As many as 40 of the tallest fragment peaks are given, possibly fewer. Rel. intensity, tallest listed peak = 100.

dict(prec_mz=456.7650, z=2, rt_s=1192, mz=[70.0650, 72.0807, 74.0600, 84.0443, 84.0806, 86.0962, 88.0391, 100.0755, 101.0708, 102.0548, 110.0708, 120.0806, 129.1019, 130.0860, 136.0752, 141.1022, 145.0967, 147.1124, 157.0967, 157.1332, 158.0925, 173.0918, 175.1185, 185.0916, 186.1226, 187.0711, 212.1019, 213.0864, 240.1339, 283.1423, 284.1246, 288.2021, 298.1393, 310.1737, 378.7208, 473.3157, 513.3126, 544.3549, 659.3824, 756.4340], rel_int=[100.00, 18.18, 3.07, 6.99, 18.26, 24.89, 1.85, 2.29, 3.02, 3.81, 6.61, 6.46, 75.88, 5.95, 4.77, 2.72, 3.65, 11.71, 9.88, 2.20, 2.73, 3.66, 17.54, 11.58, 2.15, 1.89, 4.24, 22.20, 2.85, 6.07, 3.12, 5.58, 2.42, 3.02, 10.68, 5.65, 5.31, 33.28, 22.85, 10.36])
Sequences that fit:
#1 GVPDAK(cam)IR [fairly confident]
Mods: carbamidomethylation on K6 | Chemical formula: C39H69N13O12 | Theoretical neutral mass: 911.5189 Da | Error: -3.7 ppm | Explained intensity: 77% | Residues the ladder does not order: G1-V2
Ion assignments: 70.0650 [imm. P]; 72.0807 [imm. V]; 86.0962 [imm. L/I]; 88.0391 [imm. D]; 129.1019 [a2]; 157.0967 [b2]; 158.0925 [y1-NH3]; 175.1185 [y1]; 185.0916 [int(PD-CO)]; 187.0711 [int(DA)]; 213.0864 [int(PD)]; 284.1246 [int(PDA)]; 288.2021 [y2]; 378.7208 [y6 2+]; 473.3157 [y3]; 544.3549 [y4]; 659.3824 [y5]; 756.4340 [y6]

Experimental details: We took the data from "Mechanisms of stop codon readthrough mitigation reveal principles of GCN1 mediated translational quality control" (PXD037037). Species listed for the study: Caenorhabditis elegans and Homo sapiens. Protease: trypsin. The fragmentation method was HCD, and the measurements were made on Q Exactive HF.